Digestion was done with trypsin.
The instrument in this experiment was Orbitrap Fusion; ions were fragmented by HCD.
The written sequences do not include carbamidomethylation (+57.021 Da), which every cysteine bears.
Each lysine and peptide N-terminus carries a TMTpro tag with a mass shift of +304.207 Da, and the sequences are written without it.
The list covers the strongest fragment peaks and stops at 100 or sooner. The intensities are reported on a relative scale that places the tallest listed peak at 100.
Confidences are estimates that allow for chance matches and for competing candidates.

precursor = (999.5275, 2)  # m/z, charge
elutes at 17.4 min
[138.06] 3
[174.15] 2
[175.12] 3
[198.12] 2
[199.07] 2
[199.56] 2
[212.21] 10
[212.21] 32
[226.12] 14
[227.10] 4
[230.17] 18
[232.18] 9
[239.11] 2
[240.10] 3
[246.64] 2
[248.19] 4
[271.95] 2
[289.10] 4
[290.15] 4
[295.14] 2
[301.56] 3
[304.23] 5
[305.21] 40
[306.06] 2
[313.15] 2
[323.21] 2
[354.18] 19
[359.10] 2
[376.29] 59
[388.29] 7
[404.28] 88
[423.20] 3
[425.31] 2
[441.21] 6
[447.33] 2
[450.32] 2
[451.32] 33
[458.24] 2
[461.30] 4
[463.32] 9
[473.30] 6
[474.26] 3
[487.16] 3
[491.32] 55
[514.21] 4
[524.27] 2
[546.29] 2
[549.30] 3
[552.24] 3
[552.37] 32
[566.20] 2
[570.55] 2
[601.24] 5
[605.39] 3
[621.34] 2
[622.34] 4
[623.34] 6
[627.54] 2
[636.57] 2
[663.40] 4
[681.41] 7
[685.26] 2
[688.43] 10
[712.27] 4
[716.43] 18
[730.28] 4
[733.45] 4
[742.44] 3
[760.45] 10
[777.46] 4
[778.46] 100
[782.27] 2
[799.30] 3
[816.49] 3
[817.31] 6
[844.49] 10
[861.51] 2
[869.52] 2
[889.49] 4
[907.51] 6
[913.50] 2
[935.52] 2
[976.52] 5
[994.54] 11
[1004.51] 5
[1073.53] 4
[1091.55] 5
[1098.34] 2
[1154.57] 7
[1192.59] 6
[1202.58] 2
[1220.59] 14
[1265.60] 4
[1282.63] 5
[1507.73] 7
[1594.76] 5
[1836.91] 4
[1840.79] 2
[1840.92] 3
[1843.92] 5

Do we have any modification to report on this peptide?
No modification to report.

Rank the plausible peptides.
VSPQQCSEPETK, probability 99%

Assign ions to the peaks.
198.12 -> int(PQ-CO) | 226.12 -> int(PQ) | 227.10 -> int(EP) | 289.10 -> int(QC) | 295.14 -> int(SPQ-H2O) | 305.21 -> cleaved tag | 313.15 -> int(SPQ) | 354.18 -> int(PQQ) | 376.29 -> a1+ | 404.28 -> b1+ | 441.21 -> int(SPQQ) | 451.32 -> y1+ | 463.32 -> a2+ | 473.30 -> b2-H2O+ | 491.32 -> b2+ | 514.21 -> int(PQQC) | 552.37 -> y2+ | 601.24 -> int(PQQCS) | 663.40 -> y3-H2O+ | 681.41 -> y3+ | 688.43 -> a4+ | 716.43 -> b4+ | 730.28 -> int(PQQCSE) | 760.45 -> y4-H2O+ | 778.46 -> y4+ | 816.49 -> a5+ | 844.49 -> b5+ | 889.49 -> y5-H2O+ | 907.51 -> y5+ | 976.52 -> y6-H2O+ | 994.54 -> y6+ | 1004.51 -> b6+ | 1073.53 -> b7-H2O+ | 1091.55 -> b7+ | 1154.57 -> y7+ | 1192.59 -> a8+ | 1202.58 -> b8-H2O+ | 1220.59 -> b8+ | 1265.60 -> y8-NH3+ | 1282.63 -> y8+ | 1507.73 -> y10+ | 1594.76 -> y11+